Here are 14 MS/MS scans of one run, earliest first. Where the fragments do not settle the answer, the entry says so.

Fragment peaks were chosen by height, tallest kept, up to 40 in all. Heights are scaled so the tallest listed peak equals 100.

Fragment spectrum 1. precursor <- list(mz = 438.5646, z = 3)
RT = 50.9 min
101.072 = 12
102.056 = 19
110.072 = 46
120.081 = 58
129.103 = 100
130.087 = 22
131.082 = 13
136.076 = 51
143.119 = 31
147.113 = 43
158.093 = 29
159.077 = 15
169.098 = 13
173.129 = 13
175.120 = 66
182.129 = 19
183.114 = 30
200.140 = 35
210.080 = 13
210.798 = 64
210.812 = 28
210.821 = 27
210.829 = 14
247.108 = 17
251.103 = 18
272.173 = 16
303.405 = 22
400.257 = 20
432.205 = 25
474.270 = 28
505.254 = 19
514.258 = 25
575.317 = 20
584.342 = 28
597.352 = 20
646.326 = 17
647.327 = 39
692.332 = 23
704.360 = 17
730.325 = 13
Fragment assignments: y1 = 175.120; y4 = 474.270; y5 = 575.317; y6 = 704.360; y9^2 = 514.258; b2 = 159.077; y1-NH3 = 158.093; y9-H2O^2 = 505.254; a2 = 131.082; imm(E) = 102.056
Candidates:
1) ASKPPEETGLER, probability 99%
Theoretical neutral mass: 1312.6623 Da
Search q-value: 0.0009
Protein's organism: Drosophila melanogaster
Peptide ends: one end was not made by the enzyme

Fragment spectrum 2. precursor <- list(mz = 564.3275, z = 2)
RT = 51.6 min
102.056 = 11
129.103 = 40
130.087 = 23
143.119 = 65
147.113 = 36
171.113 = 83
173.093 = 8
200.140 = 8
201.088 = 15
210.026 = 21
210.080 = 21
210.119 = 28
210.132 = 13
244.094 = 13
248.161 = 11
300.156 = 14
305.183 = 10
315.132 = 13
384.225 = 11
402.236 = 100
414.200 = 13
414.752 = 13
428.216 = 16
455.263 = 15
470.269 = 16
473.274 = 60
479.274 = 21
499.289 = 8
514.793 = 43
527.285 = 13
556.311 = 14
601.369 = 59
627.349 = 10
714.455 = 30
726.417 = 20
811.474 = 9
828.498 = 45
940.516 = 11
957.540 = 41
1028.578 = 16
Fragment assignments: y1 = 147.113; y2 = 248.161; y3 = 305.183; y4 = 402.236; y5 = 473.274; y6 = 601.369; y7 = 714.455; y8 = 828.498; y8^2 = 414.752; y9 = 957.540; y9^2 = 479.274; y10 = 1028.578; y10^2 = 514.793; b2 = 171.113; b3 = 300.156; b4 = 414.200; b5 = 527.285; b7 = 726.417; y1-H2O = 129.103; y1-NH3 = 130.087; y4-H2O = 384.225; y5-H2O = 455.263; y8-NH3 = 811.474; y9-NH3 = 940.516; y9-H2O^2 = 470.269; a2 = 143.119; a5 = 499.289; int. AE-CO = 173.093; int. KA = 200.140; int. AE = 201.088; int. EN = 244.094; int. AEN = 315.132; int. AENL = 428.216; imm(E) = 102.056
Candidates:
1) VAENLKAPGTK, probability 99%
Theoretical neutral mass: 1126.6346 Da
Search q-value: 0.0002
Protein's organism: Drosophila melanogaster
Peptide ends: one end was not made by the enzyme

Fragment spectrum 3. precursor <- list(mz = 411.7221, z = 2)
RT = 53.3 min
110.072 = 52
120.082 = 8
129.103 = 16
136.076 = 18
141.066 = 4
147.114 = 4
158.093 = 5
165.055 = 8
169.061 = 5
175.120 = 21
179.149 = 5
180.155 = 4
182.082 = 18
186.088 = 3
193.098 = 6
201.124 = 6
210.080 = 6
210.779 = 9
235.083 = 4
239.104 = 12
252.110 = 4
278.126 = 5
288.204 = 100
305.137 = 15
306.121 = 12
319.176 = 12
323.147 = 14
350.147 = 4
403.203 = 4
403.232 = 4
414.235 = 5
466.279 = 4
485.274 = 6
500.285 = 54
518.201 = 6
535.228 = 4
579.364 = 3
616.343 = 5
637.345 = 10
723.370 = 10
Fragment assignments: y1 = 182.082; y2 = 239.104; y7 = 723.370; b4 = 414.235; a2 = 129.103; precursor-NH3^2 = 403.203; imm(Y) = 136.076
Candidates:
1) VGKEVAGY, probability 80%

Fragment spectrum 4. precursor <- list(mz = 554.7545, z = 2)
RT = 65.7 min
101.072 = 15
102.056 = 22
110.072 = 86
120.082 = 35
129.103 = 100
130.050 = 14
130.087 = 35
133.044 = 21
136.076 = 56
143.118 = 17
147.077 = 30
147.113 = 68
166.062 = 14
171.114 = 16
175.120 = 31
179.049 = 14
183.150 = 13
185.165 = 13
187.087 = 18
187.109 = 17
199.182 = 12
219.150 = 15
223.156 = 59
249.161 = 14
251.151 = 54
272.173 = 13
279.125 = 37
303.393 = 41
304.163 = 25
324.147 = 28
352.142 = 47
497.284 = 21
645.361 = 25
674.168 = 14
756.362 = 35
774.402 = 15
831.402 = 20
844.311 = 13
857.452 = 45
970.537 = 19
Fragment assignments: y1 = 175.120; y2 = 304.163; y5 = 645.361; y6 = 774.402; a2 = 147.077; imm(E) = 102.056; imm(C(cam)) = 133.044
Candidates:
1) SSC[+57.0215]ELIDER, probability 70%

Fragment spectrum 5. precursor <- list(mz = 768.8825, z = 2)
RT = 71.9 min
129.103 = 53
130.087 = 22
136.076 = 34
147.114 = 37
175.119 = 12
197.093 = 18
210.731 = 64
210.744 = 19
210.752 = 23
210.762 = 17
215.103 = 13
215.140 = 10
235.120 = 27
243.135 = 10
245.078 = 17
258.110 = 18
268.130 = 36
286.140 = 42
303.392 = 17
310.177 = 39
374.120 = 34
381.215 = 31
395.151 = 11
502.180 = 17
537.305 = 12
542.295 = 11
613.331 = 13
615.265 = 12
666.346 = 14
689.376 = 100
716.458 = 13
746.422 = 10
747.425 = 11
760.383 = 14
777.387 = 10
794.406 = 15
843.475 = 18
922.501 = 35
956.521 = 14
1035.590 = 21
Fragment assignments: y1 = 147.114; y2 = 310.177; y3 = 381.215; y5 = 537.305; y6 = 666.346; y7 = 794.406; y8 = 922.501; y9 = 1035.590; b2 = 245.078; b3 = 374.120; b4 = 502.180; b5 = 615.265; y1-H2O = 129.103; y1-NH3 = 130.087; y7-NH3 = 777.387; int. EGV-H2O = 268.130; int. EGV = 286.140; imm(Y) = 136.076
Candidates:
1) [+27.9949]-SEEQLKQEGVAYK, probability 85%
Theoretical neutral mass: 1535.7468 Da
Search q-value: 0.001
Protein's organism: Drosophila melanogaster

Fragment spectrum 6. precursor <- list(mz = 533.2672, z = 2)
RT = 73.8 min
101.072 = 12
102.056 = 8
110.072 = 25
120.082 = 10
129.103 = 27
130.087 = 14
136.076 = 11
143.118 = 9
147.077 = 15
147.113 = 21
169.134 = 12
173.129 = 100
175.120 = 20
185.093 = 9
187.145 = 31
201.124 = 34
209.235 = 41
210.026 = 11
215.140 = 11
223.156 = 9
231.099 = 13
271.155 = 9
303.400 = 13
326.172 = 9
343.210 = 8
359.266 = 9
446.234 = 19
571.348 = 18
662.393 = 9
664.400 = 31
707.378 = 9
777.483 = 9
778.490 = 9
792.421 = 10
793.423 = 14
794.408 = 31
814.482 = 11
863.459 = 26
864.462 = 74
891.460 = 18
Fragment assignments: y1 = 147.113; y6 = 707.378; y7 = 794.408; y8 = 891.460; y8^2 = 446.234; y1-H2O = 129.103; y1-NH3 = 130.087; a2 = 147.077
Candidates:
1) SSPSSSWLSK, probability 90%
Theoretical neutral mass: 1064.5138 Da
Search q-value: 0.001
Protein's organism: Drosophila melanogaster
Peptide ends: one end was not made by the enzyme

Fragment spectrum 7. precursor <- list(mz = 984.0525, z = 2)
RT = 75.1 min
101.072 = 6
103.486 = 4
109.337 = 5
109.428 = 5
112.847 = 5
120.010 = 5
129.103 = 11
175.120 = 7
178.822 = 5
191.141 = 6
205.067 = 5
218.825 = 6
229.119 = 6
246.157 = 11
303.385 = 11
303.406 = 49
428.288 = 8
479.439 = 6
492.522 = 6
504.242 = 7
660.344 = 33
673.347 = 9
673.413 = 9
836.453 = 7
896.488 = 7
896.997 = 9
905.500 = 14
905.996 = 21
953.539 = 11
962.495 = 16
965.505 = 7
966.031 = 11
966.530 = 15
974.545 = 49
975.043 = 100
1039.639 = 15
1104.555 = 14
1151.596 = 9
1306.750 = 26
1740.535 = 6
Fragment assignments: y1 = 175.120; y2 = 246.157; y4 = 504.242; y5 = 660.344; b12 = 1306.750; b16^2 = 896.488; precursor-H2O^2 = 974.545; precursor-NH3^2 = 975.043; imm(Q) = 101.072; b16^2 M+1 = 896.997
Candidates:
1) AVQQVRPILSVDREEAR isolated at M+1, probability 75%

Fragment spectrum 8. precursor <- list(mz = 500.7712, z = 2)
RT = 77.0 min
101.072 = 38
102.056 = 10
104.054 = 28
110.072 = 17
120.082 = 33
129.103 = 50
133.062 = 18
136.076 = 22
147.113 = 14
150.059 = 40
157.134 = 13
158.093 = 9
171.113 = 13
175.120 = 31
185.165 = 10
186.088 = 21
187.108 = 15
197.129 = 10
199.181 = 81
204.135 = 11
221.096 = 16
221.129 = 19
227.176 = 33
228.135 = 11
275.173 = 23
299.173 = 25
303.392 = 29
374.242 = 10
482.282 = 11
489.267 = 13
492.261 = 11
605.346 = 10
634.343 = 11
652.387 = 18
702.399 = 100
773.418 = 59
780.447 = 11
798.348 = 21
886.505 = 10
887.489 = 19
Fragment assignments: y1 = 150.059; y2 = 221.096; b6 = 652.387; b7 = 780.447; precursor-NH3^2 = 492.261; imm(Q) = 101.072; imm(M) = 104.054
Candidates:
1) MPKPVVQAM, probability 60%

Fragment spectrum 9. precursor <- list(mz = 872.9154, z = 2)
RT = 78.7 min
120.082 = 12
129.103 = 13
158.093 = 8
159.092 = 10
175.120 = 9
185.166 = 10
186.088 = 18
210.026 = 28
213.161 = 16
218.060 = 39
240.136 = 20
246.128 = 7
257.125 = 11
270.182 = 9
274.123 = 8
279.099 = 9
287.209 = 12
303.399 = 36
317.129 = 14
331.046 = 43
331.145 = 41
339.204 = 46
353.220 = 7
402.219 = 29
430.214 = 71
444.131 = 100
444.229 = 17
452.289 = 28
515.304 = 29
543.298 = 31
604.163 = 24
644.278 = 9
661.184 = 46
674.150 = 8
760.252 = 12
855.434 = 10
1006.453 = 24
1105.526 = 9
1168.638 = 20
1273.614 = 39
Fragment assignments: y9 = 1006.453; y10 = 1105.526; y12 = 1273.614; b2 = 186.088; b3 = 257.125; y1-H2O = 129.103; a2 = 158.093
Candidates:
1) NAATNPAVGGVLEC[+57.0215]DEK, probability 85%
Theoretical neutral mass: 1743.8098 Da
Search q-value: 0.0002
Protein's organism: Drosophila melanogaster
Peptide ends: one end was not made by the enzyme

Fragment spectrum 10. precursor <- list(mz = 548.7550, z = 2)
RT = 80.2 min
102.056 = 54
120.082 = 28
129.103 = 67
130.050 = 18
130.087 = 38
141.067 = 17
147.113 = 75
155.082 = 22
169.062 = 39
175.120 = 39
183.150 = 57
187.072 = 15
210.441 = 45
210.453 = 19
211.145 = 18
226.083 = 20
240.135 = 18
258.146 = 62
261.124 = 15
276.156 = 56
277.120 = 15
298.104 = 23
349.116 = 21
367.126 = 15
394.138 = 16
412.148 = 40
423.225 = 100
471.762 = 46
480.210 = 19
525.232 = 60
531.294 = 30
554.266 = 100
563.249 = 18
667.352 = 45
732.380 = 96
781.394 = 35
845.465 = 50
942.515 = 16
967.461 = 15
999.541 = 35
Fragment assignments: y1 = 147.113; y2 = 276.156; y3 = 423.225; y4 = 554.266; y5 = 667.352; y6 = 781.394; y8 = 967.461; b2 = 187.072; y1-H2O = 129.103; y1-NH3 = 130.087; y2-H2O = 258.146; b2-H2O = 169.062; b3-H2O = 298.104; b4-H2O = 412.148; b5-H2O = 525.232; a1 = 102.056; int. FE = 277.120; imm(F) = 120.082
Candidates:
1) EGENLMFEK, probability 99%
Theoretical neutral mass: 1095.4907 Da
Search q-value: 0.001
Protein's organism: Drosophila melanogaster
Peptide ends: one end was not made by the enzyme

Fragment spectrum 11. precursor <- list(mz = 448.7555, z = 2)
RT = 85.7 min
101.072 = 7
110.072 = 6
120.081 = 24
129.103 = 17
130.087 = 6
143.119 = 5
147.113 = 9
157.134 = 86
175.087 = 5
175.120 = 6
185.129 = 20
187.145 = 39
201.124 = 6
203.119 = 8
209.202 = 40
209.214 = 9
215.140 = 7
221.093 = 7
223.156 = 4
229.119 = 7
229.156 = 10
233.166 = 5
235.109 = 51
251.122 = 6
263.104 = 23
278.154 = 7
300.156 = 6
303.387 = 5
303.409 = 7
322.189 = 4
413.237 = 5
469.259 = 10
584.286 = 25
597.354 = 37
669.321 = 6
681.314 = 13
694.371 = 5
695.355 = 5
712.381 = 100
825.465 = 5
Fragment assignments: y1 = 147.113; y4 = 597.354; y5 = 712.381; y6 = 825.465; y6^2 = 413.237; b2 = 185.129; b3 = 300.156; y1-H2O = 129.103; y1-NH3 = 130.087; y5-H2O = 694.371; y5-NH3 = 695.355; a2 = 157.134; int. LD-CO = 201.124; int. LD = 229.119; int. DF-CO = 235.109; int. DF = 263.104; imm(F) = 120.081
Candidates:
1) ALDFFRK, probability 95%
Theoretical neutral mass: 895.4916 Da
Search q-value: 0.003
Peptide ends: one end was not made by the enzyme

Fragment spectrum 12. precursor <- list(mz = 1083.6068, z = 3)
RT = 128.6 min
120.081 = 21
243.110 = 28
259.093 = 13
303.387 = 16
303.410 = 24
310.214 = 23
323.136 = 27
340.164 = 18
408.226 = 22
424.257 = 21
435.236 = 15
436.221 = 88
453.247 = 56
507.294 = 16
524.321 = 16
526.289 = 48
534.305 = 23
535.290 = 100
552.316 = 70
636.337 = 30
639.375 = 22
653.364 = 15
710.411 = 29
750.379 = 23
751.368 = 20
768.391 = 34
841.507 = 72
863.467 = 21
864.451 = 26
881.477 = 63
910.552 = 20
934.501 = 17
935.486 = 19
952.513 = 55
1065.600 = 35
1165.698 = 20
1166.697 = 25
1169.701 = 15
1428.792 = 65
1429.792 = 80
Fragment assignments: y5 = 653.364; b3 = 310.214; y5-NH3 = 636.337; imm(F) = 120.081
Candidates:
1) IVPTGTALGNALELATC[+57.0215]LAKFPQRALIHDR isolated at M+2, probability 40%

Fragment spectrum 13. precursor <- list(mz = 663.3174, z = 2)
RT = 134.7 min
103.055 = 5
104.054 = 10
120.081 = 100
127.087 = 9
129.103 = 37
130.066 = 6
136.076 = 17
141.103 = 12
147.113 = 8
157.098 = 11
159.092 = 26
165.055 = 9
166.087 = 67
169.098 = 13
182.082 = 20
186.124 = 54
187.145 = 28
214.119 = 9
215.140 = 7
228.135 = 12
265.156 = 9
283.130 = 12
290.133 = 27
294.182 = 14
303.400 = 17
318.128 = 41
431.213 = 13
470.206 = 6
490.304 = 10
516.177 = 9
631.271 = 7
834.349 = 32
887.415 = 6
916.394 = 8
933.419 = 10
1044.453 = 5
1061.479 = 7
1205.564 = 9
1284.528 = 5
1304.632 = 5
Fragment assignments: y1 = 166.087; y2 = 265.156; b2 = 318.128; b3 = 431.213; b7 = 834.349; b8 = 933.419; b10 = 1061.479; b8-NH3 = 916.394; b10-NH3 = 1044.453; a2 = 290.133; int. GV-CO = 129.103; int. GV = 157.098; int. VAG = 228.135; imm(M) = 104.054; imm(F) = 120.081; imm(W) = 159.092
Candidates:
1) MWISNSDVAGVF, probability 99%
Theoretical neutral mass: 1324.6122 Da
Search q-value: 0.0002
Peptide ends: one end was not made by the enzyme

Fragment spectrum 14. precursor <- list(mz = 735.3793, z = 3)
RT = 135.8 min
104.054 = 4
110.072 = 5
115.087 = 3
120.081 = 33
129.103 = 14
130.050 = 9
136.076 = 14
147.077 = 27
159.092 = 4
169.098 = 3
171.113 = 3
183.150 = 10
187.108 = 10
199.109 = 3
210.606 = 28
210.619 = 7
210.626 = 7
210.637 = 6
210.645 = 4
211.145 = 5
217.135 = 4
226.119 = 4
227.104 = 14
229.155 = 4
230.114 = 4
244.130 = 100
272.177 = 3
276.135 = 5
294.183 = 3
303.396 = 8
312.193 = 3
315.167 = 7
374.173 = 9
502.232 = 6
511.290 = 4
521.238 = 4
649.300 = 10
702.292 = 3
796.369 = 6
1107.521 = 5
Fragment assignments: y1 = 147.077; y2 = 244.130; y3 = 315.167; b3 = 374.173; b4 = 521.238; b5 = 649.300; b6 = 796.369; b9 = 1107.521; y1-NH3 = 130.050; y2-H2O = 226.119; y2-NH3 = 227.104; a2 = 217.135; int. AP = 169.098; int. PI-CO = 183.150; int. PI = 211.145; int. TQ = 230.114; int. FQ = 276.135; int. PIT-H2O = 294.183; int. PIT = 312.193; int. PEFQ = 502.232; int. PITQA = 511.290; imm(F) = 120.081
Candidates:
1) FPEFQFPDVKVDPITQAPQ isolated at M+1, probability 90%
Theoretical neutral mass: 2202.0997 Da
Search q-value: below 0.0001
Protein's organism: Drosophila melanogaster

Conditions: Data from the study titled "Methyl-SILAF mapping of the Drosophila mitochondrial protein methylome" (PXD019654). The material is from Drosophila melanogaster. The peptides result from digestion with trypsin. The fragments were produced by HCD.